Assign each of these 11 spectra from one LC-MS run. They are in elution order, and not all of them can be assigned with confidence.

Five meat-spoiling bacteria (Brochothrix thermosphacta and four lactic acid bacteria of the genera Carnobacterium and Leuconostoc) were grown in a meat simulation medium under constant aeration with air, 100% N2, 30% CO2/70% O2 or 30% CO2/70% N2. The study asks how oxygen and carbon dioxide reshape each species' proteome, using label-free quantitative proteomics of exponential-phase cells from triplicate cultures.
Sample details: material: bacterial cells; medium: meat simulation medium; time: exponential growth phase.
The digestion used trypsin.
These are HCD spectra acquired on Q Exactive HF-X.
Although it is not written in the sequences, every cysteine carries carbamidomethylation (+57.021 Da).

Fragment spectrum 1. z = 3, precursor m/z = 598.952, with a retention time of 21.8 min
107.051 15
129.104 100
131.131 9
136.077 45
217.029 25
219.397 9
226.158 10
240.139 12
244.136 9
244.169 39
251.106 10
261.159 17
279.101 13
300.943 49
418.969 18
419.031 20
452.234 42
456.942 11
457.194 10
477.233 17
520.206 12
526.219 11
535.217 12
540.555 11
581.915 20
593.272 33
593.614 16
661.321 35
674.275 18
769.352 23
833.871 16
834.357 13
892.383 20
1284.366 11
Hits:
  KEFDEQN[Deamidated]NKSDSQPK (prob. 0.85)
Modified residues: deamidation on N7
Elemental formula: C74H115N21O31
Source protein: Stress response regulator gls24 homolog (CKN69_00100, A0A7Z8G6Y4)
Protein positions: 133-147
Protein's organism: Carnobacterium divergens
Peak assignments:
107.051 15 n/a
129.104 100 y1-H2O
131.131 9 n/a
136.077 45 n/a
217.029 25 n/a
219.397 9 n/a
226.158 10 y2-H2O
240.139 12 b2-H2O
244.136 9 n/a
244.169 39 y2
251.106 10 n/a
261.159 17 n/a
279.101 13 n/a
300.943 49 n/a
418.969 18 n/a
419.031 20 n/a
452.234 42 y8++
456.942 11 n/a
457.194 10 n/a
477.233 17 n/a
520.206 12 n/a
526.219 11 n/a
535.217 12 n/a
540.555 11 n/a
581.915 20 n/a
593.272 33 parent-NH3+++
593.614 16 n/a
661.321 35 y6
674.275 18 n/a
769.352 23 y13++
833.871 16 y14++
834.357 13 n/a
892.383 20 b7
1284.366 11 n/a

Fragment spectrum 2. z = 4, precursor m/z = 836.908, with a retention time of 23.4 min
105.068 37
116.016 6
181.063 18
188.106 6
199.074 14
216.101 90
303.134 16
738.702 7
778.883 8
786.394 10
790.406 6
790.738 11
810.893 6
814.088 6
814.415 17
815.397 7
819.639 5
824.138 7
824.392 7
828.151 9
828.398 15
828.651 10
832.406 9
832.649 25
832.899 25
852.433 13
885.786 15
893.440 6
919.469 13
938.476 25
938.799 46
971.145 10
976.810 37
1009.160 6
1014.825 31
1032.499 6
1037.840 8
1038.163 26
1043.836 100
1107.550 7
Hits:
  SQSNN[Deamidated]GTTNARPQTTGTGTTRPQSNGPAASNNR (prob. 0.60)
  SQSNNGTTN[Deamidated]ARPQTTGTGTTRPQSNGPAASNNR (prob. 0.10)
  SQSN[Deamidated]NGTTNARPQTTGTGTTRPQSNGPAASNNR (prob. 0.10)
Peak assignments under the best match:
105.068 37 n/a
116.016 6 n/a
181.063 18 n/a
188.106 6 a2
199.074 14 b2-NH3
216.101 90 b2
303.134 16 b3
738.702 7 n/a
778.883 8 n/a
786.394 10 y8
790.406 6 y23+++
790.738 11 y23+++ M+1
810.893 6 n/a
814.088 6 y24+++
814.415 17 y16++
815.397 7 n/a
819.639 5 n/a
824.138 7 n/a
824.392 7 n/a
828.151 9 n/a
828.398 15 n/a
828.651 10 n/a
832.406 9 parent-H2O++++
832.649 25 parent-NH3++++
832.899 25 parent-NH3++++ M+1
852.433 13 n/a
885.786 15 y26+++
893.440 6 y18++
919.469 13 y27+++
938.476 25 y28+++
938.799 46 n/a
971.145 10 n/a
976.810 37 y29+++
1009.160 6 n/a
1014.825 31 y30+++
1032.499 6 n/a
1037.840 8 n/a
1038.163 26 n/a
1043.836 100 y31+++
1107.550 7 n/a

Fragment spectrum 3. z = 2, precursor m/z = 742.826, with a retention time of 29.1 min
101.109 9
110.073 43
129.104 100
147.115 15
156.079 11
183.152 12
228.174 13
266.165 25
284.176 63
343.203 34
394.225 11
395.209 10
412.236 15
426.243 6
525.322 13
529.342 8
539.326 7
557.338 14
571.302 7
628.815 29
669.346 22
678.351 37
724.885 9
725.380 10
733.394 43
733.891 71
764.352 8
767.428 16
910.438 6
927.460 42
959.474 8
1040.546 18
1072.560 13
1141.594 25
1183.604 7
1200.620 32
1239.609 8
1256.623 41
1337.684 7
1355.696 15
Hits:
  EMTEMVN[Deamidated]AEHHR (prob. 0.30)
Peak assignments:
101.109 9 n/a
110.073 43 immonium H
129.104 100 n/a
147.115 15 n/a
156.079 11 n/a
183.152 12 n/a
228.174 13 n/a
266.165 25 n/a
284.176 63 n/a
343.203 34 n/a
394.225 11 n/a
395.209 10 n/a
412.236 15 n/a
426.243 6 n/a
525.322 13 n/a
529.342 8 n/a
539.326 7 n/a
557.338 14 n/a
571.302 7 n/a
628.815 29 n/a
669.346 22 n/a
678.351 37 n/a
724.885 9 n/a
725.380 10 n/a
733.394 43 n/a
733.891 71 n/a
764.352 8 y6
767.428 16 n/a
910.438 6 n/a
927.460 42 n/a
959.474 8 n/a
1040.546 18 n/a
1072.560 13 n/a
1141.594 25 n/a
1183.604 7 n/a
1200.620 32 n/a
1239.609 8 n/a
1256.623 41 n/a
1337.684 7 n/a
1355.696 15 n/a

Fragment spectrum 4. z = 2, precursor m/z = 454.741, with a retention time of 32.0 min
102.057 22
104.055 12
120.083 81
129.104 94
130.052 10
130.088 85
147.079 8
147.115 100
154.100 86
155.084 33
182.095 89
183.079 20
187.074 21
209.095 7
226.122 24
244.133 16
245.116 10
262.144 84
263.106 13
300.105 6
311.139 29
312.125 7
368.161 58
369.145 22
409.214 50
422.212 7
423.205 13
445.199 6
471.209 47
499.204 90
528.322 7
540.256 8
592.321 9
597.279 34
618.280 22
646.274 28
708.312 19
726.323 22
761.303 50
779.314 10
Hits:
  SDLGIAM[Oxidation]GK as its M+1 isotope (prob. 0.30)
Peak assignments:
102.057 22 n/a
104.055 12 immonium M
120.083 81 n/a
129.104 94 n/a
130.052 10 n/a
130.088 85 y1-NH3
147.079 8 n/a
147.115 100 y1
154.100 86 n/a
155.084 33 n/a
182.095 89 n/a
183.079 20 n/a
187.074 21 n/a
209.095 7 n/a
226.122 24 n/a
244.133 16 n/a
245.116 10 n/a
262.144 84 n/a
263.106 13 n/a
300.105 6 n/a
311.139 29 n/a
312.125 7 n/a
368.161 58 n/a
369.145 22 n/a
409.214 50 n/a
422.212 7 y4
423.205 13 n/a
445.199 6 n/a
471.209 47 n/a
499.204 90 n/a
528.322 7 n/a
540.256 8 n/a
592.321 9 y6
597.279 34 n/a
618.280 22 n/a
646.274 28 n/a
708.312 19 n/a
726.323 22 n/a
761.303 50 n/a
779.314 10 n/a

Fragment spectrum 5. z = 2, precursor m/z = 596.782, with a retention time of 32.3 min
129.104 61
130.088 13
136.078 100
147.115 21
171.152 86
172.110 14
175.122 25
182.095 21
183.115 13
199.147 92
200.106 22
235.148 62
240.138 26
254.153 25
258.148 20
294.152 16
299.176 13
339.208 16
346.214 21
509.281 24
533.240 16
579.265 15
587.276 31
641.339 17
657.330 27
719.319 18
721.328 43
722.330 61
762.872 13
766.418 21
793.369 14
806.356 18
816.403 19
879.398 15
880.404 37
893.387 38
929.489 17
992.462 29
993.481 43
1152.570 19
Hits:
  QAVSSWENDR as its M+1 isotope (prob. 0.99)
Modified residues: none
Elemental formula: C49H74N16O19
Peak assignments:
129.104 61 n/a
130.088 13 n/a
136.078 100 n/a
147.115 21 n/a
171.152 86 n/a
172.110 14 a2
175.122 25 y1
182.095 21 b2-H2O
183.115 13 n/a
199.147 92 n/a
200.106 22 b2
235.148 62 n/a
240.138 26 int. AVS-H2O
254.153 25 n/a
258.148 20 int. AVS
294.152 16 n/a
299.176 13 b3
339.208 16 n/a
346.214 21 n/a
509.281 24 n/a
533.240 16 y4
579.265 15 n/a
587.276 31 parent-H2O++
641.339 17 n/a
657.330 27 n/a
719.319 18 y5
721.328 43 n/a
722.330 61 n/a
762.872 13 n/a
766.418 21 n/a
793.369 14 n/a
806.356 18 y6
816.403 19 n/a
879.398 15 n/a
880.404 37 n/a
893.387 38 y7
929.489 17 n/a
992.462 29 y8
993.481 43 n/a
1152.570 19 n/a

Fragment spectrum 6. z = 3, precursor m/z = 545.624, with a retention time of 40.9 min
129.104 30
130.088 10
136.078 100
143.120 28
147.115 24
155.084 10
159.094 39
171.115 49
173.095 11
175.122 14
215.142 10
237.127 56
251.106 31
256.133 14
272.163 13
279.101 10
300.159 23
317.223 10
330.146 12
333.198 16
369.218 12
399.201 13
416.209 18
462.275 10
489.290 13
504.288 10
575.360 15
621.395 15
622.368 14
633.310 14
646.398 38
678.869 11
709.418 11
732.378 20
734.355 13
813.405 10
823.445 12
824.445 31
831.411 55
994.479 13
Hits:
  VATPGTLYPTSFHDK as its M+1 isotope (prob. 0.99)
Modified residues: none
Elemental formula: C75H112N18O23
Peak assignments:
129.104 30 y1-H2O
130.088 10 y1-NH3
136.078 100 immonium Y
143.120 28 a2
147.115 24 y1
155.084 10 int. PG
159.094 39 n/a
171.115 49 b2
173.095 11 int. AT
175.122 14 n/a
215.142 10 int. TL
237.127 56 n/a
251.106 31 n/a
256.133 14 int. TPG
272.163 13 b3
279.101 10 n/a
300.159 23 n/a
317.223 10 n/a
330.146 12 n/a
333.198 16 n/a
369.218 12 b4
399.201 13 y3
416.209 18 y7++
462.275 10 n/a
489.290 13 n/a
504.288 10 n/a
575.360 15 n/a
621.395 15 n/a
622.368 14 b7-H2O
633.310 14 y5
646.398 38 n/a
678.869 11 n/a
709.418 11 n/a
732.378 20 y13++
734.355 13 y6
813.405 10 y7-H2O
823.445 12 n/a
824.445 31 n/a
831.411 55 y7
994.479 13 y8

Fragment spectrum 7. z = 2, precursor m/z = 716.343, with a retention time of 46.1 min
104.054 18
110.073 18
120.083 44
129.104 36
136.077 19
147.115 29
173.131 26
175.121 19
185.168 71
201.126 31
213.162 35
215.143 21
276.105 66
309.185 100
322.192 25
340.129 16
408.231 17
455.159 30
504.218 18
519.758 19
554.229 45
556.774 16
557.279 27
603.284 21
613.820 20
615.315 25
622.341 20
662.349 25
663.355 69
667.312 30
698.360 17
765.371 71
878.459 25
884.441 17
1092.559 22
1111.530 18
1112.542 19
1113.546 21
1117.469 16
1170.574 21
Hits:
  N[Deamidated]SHDVIPMENFK (prob. 0.95)
Modified residues: deamidation on N1
Elemental formula: C62H94N16O21S
Peak assignments:
104.054 18 immonium M
110.073 18 immonium H
120.083 44 immonium F
129.104 36 y1-H2O
136.077 19 n/a
147.115 29 y1
173.131 26 n/a
175.121 19 n/a
185.168 71 n/a
201.126 31 n/a
213.162 35 n/a
215.143 21 n/a
276.105 66 n/a
309.185 100 n/a
322.192 25 n/a
340.129 16 b3
408.231 17 y3
455.159 30 b4
504.218 18 b9-NH3++
519.758 19 n/a
554.229 45 b5
556.774 16 n/a
557.279 27 n/a
603.284 21 n/a
613.820 20 n/a
615.315 25 y10++
622.341 20 n/a
662.349 25 n/a
663.355 69 n/a
667.312 30 b6
698.360 17 n/a
765.371 71 y6
878.459 25 y7
884.441 17 n/a
1092.559 22 y9
1111.530 18 n/a
1112.542 19 n/a
1113.546 21 n/a
1117.469 16 n/a
1170.574 21 n/a

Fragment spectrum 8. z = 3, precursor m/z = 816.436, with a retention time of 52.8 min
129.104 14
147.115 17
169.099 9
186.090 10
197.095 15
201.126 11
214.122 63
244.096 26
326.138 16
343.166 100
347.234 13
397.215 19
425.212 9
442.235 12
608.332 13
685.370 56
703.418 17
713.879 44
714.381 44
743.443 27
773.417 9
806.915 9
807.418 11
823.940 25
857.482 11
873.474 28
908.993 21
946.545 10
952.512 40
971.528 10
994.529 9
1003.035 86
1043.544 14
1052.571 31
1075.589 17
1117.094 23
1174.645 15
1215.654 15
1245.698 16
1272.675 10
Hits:
  VNEVTSAVTNWAVEKDSLTLNR as its M+1 isotope (prob. 0.99)
Modified residues: none
Elemental formula: C105H172N30O37
Source protein: Peptidase M24 family protein (CKN69_12805, A0A2R8A2B5)
Protein positions: 91-112
Protein's organism: Carnobacterium divergens
Peak assignments:
129.104 14 n/a
147.115 17 n/a
169.099 9 n/a
186.090 10 n/a
197.095 15 b2-NH3
201.126 11 int. VT
214.122 63 b2
244.096 26 int. NE
326.138 16 b3-NH3
343.166 100 b3
347.234 13 n/a
397.215 19 n/a
425.212 9 b4-NH3
442.235 12 b4
608.332 13 n/a
685.370 56 n/a
703.418 17 y6
713.879 44 n/a
714.381 44 n/a
743.443 27 n/a
773.417 9 y13++
806.915 9 n/a
807.418 11 n/a
823.940 25 y14++
857.482 11 n/a
873.474 28 y15++
908.993 21 y16++
946.545 10 y8
952.512 40 y17++
971.528 10 n/a
994.529 9 y18-NH3++
1003.035 86 y18++
1043.544 14 n/a
1052.571 31 y19++
1075.589 17 y9
1117.094 23 y20++
1174.645 15 n/a
1215.654 15 n/a
1245.698 16 y11
1272.675 10 n/a

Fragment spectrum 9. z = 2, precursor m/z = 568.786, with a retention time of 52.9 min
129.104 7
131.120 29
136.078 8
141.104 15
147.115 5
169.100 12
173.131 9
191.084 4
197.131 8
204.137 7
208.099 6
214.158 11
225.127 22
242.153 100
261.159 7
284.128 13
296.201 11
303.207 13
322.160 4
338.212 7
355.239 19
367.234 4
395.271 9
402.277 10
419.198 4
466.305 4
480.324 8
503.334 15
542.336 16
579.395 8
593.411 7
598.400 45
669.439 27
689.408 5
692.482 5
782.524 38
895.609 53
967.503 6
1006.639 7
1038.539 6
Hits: unassigned

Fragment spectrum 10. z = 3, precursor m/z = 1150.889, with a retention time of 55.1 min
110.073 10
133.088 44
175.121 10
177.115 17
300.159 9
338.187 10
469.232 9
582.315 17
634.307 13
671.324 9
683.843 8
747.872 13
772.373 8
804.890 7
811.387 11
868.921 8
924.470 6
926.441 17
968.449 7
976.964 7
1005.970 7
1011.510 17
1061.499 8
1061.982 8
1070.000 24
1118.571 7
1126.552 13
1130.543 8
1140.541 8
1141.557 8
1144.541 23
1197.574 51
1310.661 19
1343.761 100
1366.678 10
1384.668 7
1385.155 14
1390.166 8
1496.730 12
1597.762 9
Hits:
  LGEFSHTMLNHVQNQDTGEIGESLNDLMYR as its M+2 isotope (prob. 0.99)
Modified residues: none
Elemental formula: C146H226N42O51S2
Peak assignments:
110.073 10 immonium H
133.088 44 n/a
175.121 10 y1
177.115 17 n/a
300.159 9 b3
338.187 10 y2
469.232 9 y3
582.315 17 y4
634.307 13 b11++
671.324 9 b6
683.843 8 b12++
747.872 13 b13++
772.373 8 b7
804.890 7 b14++
811.387 11 y6
868.921 8 b15++
924.470 6 y7
926.441 17 b16++
968.449 7 b17-NH3++
976.964 7 b17++
1005.970 7 n/a
1011.510 17 y8
1061.499 8 n/a
1061.982 8 n/a
1070.000 24 b19++
1118.571 7 n/a
1126.552 13 n/a
1130.543 8 b10
1140.541 8 y9
1141.557 8 n/a
1144.541 23 parent-NH3+++
1197.574 51 y10
1310.661 19 y11
1343.761 100 n/a
1366.678 10 b12
1384.668 7 n/a
1385.155 14 n/a
1390.166 8 n/a
1496.730 12 y13
1597.762 9 y14

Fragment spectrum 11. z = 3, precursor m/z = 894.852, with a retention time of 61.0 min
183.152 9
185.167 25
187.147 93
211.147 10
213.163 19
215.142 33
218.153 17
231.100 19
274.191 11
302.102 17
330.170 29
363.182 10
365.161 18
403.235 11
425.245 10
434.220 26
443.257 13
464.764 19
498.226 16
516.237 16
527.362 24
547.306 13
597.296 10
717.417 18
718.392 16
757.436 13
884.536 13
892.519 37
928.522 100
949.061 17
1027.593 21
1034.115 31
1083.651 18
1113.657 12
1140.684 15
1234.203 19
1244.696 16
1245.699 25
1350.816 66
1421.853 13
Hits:
  TLDGEVGILPQHAPIIVPLSIDEVR as its M+1 isotope (prob. 0.99)
Modified residues: none
Elemental formula: C121H201N31O37
Source protein: ATP synthase epsilon chain (atpC, A0AAW8R7V2)
Protein positions: 27-51
Protein's organism: Carnobacterium divergens
Peak assignments:
183.152 9 int. LP-CO
185.167 25 int. IV-CO
187.147 93 a2
211.147 10 int. LP
213.163 19 int. IV
215.142 33 b2
218.153 17 n/a
231.100 19 n/a
274.191 11 y2
302.102 17 int. DGE
330.170 29 b3
363.182 10 int. PQH
365.161 18 n/a
403.235 11 y3
425.245 10 n/a
434.220 26 int. PQHA
443.257 13 n/a
464.764 19 y8++
498.226 16 b5-H2O
516.237 16 b5
527.362 24 n/a
547.306 13 n/a
597.296 10 b6-H2O
717.417 18 n/a
718.392 16 n/a
757.436 13 n/a
884.536 13 n/a
892.519 37 y16++
928.522 100 y8
949.061 17 y17++
1027.593 21 y9
1034.115 31 y19++
1083.651 18 y20++
1113.657 12 n/a
1140.684 15 y10
1234.203 19 y23++
1244.696 16 n/a
1245.699 25 b24-NH3++
1350.816 66 y12
1421.853 13 y13